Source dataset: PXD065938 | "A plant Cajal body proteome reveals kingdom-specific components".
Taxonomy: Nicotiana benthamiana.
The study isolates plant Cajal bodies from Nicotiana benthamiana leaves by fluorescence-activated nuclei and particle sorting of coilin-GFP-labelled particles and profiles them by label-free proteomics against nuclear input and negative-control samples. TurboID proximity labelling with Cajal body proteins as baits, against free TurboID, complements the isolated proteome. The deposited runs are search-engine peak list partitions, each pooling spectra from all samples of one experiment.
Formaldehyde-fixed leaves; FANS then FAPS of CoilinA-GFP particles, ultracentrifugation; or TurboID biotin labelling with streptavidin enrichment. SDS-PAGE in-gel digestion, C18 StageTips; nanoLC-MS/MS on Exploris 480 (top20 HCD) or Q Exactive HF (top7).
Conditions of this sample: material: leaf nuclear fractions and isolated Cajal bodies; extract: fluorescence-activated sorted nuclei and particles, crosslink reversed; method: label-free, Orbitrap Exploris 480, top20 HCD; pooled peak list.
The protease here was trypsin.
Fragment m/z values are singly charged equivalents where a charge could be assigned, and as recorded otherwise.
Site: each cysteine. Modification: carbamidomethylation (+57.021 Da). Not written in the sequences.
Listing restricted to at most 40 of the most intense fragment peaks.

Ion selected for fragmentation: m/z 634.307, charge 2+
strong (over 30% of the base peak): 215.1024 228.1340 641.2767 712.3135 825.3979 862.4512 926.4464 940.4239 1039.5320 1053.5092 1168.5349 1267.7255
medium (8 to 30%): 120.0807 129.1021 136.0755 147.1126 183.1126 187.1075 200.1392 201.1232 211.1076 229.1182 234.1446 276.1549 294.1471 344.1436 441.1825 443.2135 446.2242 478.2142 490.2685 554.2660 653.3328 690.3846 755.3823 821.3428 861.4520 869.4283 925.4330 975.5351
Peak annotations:
ion	m/z
y1	147.1126
y2	276.1549
y4	478.2142
y5	641.2767
y6	712.3135
y7	825.3979
y8	940.4239
y9	1053.5092
y10	1168.5349
b2	215.1024
b4	443.2135
y1-H2O	129.1021
a2	187.1075
int. DL-CO	201.1232
int. DL	229.1182
int. DLD	344.1436
immonium Y	136.0755
Proposed peptides:
#1 VDLDLAYSDEK: firm
Monoisotopic mass: 1266.5980 Da
Intensity explained: 48%
Cleavages seen: 9 of 10
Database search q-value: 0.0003
Neutral mass: 1266.599 Da
Order taken from the database: S8-D9